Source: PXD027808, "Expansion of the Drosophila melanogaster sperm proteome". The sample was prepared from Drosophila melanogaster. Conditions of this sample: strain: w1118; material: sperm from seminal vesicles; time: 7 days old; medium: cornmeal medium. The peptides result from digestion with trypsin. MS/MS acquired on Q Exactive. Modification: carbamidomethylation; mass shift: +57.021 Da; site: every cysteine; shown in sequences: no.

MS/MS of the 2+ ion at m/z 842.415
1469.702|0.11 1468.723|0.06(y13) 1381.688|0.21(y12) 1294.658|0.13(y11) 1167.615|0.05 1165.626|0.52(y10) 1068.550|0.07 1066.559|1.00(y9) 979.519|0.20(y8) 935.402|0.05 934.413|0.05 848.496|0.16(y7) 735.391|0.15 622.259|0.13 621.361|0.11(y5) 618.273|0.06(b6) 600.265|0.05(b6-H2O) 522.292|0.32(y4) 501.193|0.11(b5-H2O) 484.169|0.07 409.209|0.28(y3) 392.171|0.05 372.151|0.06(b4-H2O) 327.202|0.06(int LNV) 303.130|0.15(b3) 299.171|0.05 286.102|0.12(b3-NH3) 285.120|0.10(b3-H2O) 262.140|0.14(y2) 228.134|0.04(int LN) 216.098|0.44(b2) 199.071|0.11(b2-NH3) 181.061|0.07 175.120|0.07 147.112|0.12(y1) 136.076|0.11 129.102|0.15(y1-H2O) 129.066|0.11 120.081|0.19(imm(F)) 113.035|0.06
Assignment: TNSSEVSMLNVLFDK 99%
Bond coverage: 12 of 14 | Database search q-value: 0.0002 | Organism: Drosophila melanogaster | Neutral mass: 1682.815 Da | Residues whose order the peaks leave open: T1-N2, L9-N10